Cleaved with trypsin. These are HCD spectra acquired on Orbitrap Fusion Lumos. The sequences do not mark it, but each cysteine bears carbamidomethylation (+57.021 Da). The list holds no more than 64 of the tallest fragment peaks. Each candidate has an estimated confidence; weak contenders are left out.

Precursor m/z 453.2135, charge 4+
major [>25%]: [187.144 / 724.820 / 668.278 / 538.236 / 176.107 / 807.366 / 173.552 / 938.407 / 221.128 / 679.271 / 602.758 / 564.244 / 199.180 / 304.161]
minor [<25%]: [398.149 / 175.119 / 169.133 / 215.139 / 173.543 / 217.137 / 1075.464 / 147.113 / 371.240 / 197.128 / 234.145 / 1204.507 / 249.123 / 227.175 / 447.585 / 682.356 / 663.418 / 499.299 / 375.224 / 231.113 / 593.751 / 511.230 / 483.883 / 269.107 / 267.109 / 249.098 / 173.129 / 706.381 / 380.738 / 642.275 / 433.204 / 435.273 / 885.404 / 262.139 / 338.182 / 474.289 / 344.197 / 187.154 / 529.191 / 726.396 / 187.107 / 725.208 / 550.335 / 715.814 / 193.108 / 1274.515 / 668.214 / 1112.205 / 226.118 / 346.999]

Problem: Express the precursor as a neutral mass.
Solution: 1808.825 Da = 4 × (m/z − 1.00728).

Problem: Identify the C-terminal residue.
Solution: Arginine, R.

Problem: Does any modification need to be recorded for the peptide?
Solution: No.

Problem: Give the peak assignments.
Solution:
  175.12 y1
  304.16 y2
  433.20 y3
  564.24 y4
  679.27 y5
  807.37 y6
  938.41 y7
  1075.46 y8
  538.24 y8^2+
  1204.51 y9
  602.76 y9^2+
  668.28 y10^2+
  724.82 y11^2+
  249.12 b2
  593.75 y9-H2O^2+
  715.81 y11-H2O^2+
  231.11 b2-H2O
  344.20 b3-H2O
  221.13 a2
  187.14 internal TI-CO
  197.13 internal TI-H2O
  199.18 internal II-CO
  215.14 internal TI
  227.18 internal II
  249.10 internal EH-H2O
  267.11 internal EH
  269.11 internal HM
  398.15 internal MEH
  511.23 internal IMEH
  529.19 internal MEHM

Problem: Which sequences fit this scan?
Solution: FTIIMEHMKDMEER
Confidence: 0.99

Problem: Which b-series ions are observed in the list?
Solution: b2.